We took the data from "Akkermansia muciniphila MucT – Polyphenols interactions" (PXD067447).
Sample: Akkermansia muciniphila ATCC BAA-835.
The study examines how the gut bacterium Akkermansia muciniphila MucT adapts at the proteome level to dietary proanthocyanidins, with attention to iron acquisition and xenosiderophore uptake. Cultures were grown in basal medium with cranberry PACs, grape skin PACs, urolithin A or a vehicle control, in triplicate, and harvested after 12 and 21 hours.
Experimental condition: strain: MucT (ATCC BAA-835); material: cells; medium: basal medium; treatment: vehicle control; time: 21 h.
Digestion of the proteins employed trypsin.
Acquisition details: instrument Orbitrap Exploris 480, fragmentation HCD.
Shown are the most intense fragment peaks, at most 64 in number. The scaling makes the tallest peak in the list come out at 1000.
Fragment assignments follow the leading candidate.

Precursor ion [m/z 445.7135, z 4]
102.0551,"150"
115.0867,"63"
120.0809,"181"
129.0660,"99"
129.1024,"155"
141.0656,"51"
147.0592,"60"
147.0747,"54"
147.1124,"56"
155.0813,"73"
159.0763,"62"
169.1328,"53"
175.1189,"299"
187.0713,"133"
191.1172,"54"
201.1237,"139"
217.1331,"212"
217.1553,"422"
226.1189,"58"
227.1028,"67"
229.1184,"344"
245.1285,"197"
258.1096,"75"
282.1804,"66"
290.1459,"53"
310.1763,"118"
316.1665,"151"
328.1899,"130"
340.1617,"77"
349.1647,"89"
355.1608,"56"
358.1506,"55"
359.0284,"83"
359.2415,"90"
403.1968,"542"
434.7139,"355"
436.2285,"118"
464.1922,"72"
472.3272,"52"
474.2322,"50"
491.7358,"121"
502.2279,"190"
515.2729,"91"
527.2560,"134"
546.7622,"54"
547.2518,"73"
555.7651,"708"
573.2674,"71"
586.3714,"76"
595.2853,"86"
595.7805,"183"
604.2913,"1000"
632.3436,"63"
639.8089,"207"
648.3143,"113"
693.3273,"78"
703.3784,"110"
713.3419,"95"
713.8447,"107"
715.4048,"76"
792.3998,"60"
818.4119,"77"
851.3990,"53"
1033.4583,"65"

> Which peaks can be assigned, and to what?
175.1189 y1
290.1459 y2
434.7139 y7++
491.7358 y8++
527.2560 y9++
555.7651 y10++
604.2913 y11++
403.1968 y11+++
639.8089 y12++
713.3419 y13++
129.0660 b2
258.1096 b3
355.1608 b4
502.2279 b5
573.2674 b6
851.3990 y7-NH3
546.7622 y10-H2O++
547.2518 y10-NH3++
595.2853 y11-H2O++
595.7805 y11-NH3++
474.2322 a5
155.0813 PG internal
159.0763 GE-CO internal
187.0713 GE internal
217.1331 PF-CO internal
226.1189 APG internal
227.1028 EP internal
245.1285 PF internal
316.1665 PFA internal
340.1617 PGAN internal
102.0551 immonium E
120.0809 immonium F
713.8447 y13++ M+1

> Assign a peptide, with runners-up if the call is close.
AGEPFAPGANPMHGRDR
Reliability: high, 99%
Alternatives: none in contention

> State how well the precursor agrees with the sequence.
A theoretical m/z of 445.7140 puts the error at -1.2 ppm.

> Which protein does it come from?
Formate acetyltransferase (Amuc_1543, B2ULH7), residues 627 to 643.

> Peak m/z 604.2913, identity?
For m/z 604.2913, the assignment is y11++: the last 11 residues (PGANPMHGRDR), charge 2+.

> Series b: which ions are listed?
b2, b3, b4, b5 and b6.